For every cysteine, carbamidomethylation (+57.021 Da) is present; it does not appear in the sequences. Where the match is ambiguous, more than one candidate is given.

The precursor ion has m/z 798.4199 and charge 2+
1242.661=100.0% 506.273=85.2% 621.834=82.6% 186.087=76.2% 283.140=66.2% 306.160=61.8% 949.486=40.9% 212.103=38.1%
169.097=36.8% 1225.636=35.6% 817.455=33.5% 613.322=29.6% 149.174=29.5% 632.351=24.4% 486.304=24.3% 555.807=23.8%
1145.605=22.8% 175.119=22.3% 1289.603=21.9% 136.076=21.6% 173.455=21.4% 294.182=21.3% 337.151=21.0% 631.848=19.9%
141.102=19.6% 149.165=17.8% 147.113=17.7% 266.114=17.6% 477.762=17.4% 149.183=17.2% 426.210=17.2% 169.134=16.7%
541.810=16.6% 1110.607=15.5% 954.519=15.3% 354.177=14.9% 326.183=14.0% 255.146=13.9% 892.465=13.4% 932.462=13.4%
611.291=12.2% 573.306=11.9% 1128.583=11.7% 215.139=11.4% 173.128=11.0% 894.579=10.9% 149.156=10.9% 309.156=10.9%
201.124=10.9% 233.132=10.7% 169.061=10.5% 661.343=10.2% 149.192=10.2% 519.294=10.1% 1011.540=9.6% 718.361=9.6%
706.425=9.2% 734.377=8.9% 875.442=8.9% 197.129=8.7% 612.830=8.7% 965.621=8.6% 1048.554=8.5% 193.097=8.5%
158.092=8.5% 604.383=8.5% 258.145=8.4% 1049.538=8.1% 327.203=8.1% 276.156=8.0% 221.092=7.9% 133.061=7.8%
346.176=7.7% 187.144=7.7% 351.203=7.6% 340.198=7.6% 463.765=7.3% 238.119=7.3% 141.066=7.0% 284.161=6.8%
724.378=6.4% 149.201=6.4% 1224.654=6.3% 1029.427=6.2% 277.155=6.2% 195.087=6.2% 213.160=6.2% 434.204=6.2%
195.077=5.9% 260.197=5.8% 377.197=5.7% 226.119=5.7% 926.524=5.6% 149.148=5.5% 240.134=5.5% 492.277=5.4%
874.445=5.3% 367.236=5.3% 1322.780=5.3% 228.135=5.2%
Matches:
1. ANPAPPVGPALGQHGVN - high
PTMs: none; Chemical formula: C70H110N22O21; Share of listed intensity explained: 42%; Protein's organism: Fusobacterium nucleatum; Neutral mass: 1594.825 Da; Termini: one end was not made by the enzyme; Residues whose order the peaks leave open: A1-N2, P9-A10, G12-Q13, H14-V16
Peak annotations: 133.06 is y1+, 158.09 is a2+, 169.06 is b2-NH3+, 186.09 is b2+, 226.12 is internal GPA, 255.15 is a3+, 266.11 is b3-NH3+, 283.14 is b3+, 294.18 is internal PPV, 326.18 is a4+, 337.15 is b4-NH3+, 351.20 is internal PPVG, 354.18 is b4+, 426.21 is y4+, 434.20 is b5-NH3+, 519.29 is internal PAPPVG, 573.31 is y12++, 611.29 is y6+, 613.32 is y13-NH3++, 621.83 is y13++, 724.38 is y7+, 875.44 is y9-NH3+, 892.47 is y9+, 932.46 is y10-NH3+, 949.49 is y10+, 1048.55 is y11+, 1128.58 is y12-NH3+, 1145.61 is y12+, 1225.64 is y13-NH3+, 1242.66 is y13+

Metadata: In terms of species, the sample is from Fusobacterium nucleatum subsp. nucleatum ATCC 23726. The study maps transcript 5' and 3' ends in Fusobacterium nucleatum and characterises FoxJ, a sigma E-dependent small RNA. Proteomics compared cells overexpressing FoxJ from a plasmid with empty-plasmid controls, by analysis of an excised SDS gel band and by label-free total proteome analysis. Sample conditions: strain: ATCC 23726; material: cells; genome: NZ_CP028109.1. Enzymatic digestion was performed using trypsin. Instrument = Orbitrap Fusion; fragmentation = HCD.